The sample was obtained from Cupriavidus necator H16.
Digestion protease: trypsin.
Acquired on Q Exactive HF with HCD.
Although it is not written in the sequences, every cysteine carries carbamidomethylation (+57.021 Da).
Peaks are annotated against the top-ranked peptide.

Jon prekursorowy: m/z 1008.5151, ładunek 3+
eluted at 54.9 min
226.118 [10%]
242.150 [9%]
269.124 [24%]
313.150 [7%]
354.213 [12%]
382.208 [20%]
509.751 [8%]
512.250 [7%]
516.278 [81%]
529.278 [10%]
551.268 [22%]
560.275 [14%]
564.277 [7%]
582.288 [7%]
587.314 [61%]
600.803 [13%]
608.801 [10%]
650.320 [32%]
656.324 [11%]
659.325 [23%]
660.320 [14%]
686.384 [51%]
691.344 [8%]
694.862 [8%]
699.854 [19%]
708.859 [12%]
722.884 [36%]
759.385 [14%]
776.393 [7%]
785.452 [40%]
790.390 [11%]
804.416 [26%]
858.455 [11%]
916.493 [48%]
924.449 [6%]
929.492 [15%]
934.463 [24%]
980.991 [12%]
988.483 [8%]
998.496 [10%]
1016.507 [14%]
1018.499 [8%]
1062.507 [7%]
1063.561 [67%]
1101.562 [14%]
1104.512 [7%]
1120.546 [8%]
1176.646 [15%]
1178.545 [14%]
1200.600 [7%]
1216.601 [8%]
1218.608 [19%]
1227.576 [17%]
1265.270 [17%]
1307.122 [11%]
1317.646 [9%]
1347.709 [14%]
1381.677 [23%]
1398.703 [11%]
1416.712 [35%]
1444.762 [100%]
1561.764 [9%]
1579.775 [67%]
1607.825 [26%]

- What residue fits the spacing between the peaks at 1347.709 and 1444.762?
  Taking the difference yields 97.053, in agreement with proline (P), residue mass 97.053.

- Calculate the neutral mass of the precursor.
  The m/z less the proton mass (1.00728), all multiplied by 3, is 3022.523 Da.

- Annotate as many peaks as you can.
  1444.762 [y15] | 516.278 [y6] | 1579.775 [b15] | 1063.561 [y11] | 587.314 [y7] | 686.384 [y8] | 916.493 [y10] | 785.452 [y9] | 722.884 [y15++] | 1416.712 [b14] | 650.320 [b13-H2O++] | 1607.825 [y16] | 804.416 [y16++] | 269.124 [int PGN] | 659.325 [b13++] | 382.208 [int PGNL] | 699.854 [b14-H2O++] | 1176.646 [y12] | 1101.562 [b11] | 1347.709 [y14] | 660.320 [int PGNLFM] | 708.859 [b14++] | 980.991 [b19++] | 1398.703 [b14-H2O] | 790.390 [b15++] | 529.278 [int PGNLF] | 608.801 [b12++] | 226.118 [int PQ] | 1561.764 [b15-H2O] | 1317.646 [b13] | 988.483 [b10] | 1216.601 [b12] | 582.288 [b6] | 313.150 [int PQS] | 564.277 [b6-H2O] | 924.449 [b18++]

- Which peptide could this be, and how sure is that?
  * PTPQSAPHTAIDTVYPGNLFMVVAPSGAGK: 99%